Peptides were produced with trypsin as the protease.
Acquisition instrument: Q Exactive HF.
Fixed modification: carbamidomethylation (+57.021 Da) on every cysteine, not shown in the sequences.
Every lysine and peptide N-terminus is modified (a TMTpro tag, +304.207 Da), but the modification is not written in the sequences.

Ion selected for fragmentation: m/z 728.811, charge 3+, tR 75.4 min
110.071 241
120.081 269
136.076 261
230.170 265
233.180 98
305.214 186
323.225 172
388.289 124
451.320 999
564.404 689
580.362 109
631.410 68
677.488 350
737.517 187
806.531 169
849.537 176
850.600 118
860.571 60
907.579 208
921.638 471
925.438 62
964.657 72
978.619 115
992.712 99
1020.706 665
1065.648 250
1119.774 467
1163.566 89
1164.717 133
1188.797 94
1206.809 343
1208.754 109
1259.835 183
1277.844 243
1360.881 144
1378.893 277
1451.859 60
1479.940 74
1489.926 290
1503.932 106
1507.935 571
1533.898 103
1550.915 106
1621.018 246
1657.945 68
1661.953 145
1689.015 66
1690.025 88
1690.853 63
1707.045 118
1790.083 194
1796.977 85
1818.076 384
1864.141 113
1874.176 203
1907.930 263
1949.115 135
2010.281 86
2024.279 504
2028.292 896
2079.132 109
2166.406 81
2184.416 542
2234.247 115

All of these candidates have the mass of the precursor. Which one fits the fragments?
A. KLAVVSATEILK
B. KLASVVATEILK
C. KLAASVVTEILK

KLAVVSATEILK, listed as A.

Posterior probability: 99%
Peak annotations:
451.320,y_1
564.404,y_2
677.488,y_3
806.531,y_4
907.579,y_5
978.619,y_6
1065.648,y_7
1164.717,y_8
737.517,b_1
850.600,b_2
921.638,b_3
1020.706,b_4
1119.774,b_5
1206.809,b_6
1277.844,b_7
1378.893,b_8
1507.935,b_9
1621.018,b_10
1188.797,b_6-H2O
1259.835,b_7-H2O
1360.881,b_8-H2O
1489.926,b_9-H2O
992.712,a_4
1479.940,a_9
2184.416,parent
305.214,tag ion